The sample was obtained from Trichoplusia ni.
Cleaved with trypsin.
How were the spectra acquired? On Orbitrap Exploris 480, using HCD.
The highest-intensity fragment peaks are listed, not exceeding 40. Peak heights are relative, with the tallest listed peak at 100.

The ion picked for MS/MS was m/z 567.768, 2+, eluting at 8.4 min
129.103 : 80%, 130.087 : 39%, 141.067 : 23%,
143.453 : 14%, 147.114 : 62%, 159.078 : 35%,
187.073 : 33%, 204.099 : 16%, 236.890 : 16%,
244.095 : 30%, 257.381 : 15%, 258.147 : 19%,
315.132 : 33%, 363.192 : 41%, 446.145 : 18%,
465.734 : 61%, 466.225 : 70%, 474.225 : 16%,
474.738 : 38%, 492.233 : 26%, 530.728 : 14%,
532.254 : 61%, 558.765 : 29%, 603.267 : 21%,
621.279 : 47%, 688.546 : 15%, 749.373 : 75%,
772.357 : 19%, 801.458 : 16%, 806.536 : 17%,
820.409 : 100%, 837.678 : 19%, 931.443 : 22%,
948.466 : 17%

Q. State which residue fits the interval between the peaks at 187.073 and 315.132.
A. The match is glutamine (Q): gap 128.059, residue mass 128.059.

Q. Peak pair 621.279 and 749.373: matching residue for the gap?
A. Subtraction gives 128.094, which matches the residue mass of lysine (K) (128.095).

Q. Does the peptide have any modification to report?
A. Nope.

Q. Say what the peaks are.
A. 147.11 = y1, 363.19 = y3, 492.23 = y4, 621.28 = y5, 749.37 = y6, 820.41 = y7, 948.47 = y8, 474.74 = y8++, 532.25 = y9++, 187.07 = b2, 315.13 = b3, 772.36 = b7, 129.10 = y1-H2O, 130.09 = y1-NH3, 258.15 = y2-H2O, 474.23 = y4-H2O, 603.27 = y5-H2O, 931.44 = y8-NH3, 465.73 = y8-H2O++, 466.23 = y8-NH3++, 159.08 = a2, 558.77 = precursor-H2O++, 244.10 = int DQ

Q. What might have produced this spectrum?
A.
#1 ADQAKEESEK (firm)

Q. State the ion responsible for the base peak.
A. That peak, m/z 820.409, is y7: the last 7 residues (AKEESEK), charge 1+.

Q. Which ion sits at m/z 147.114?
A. m/z 147.114 is y1: the last residue (K), charge 1+.

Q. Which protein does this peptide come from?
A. Ribosome-binding protein 1-like isoform X1 (LOC113504836, A0A7E5WSG9), residues 590 to 599.

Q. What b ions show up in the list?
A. b2, b3 and b7.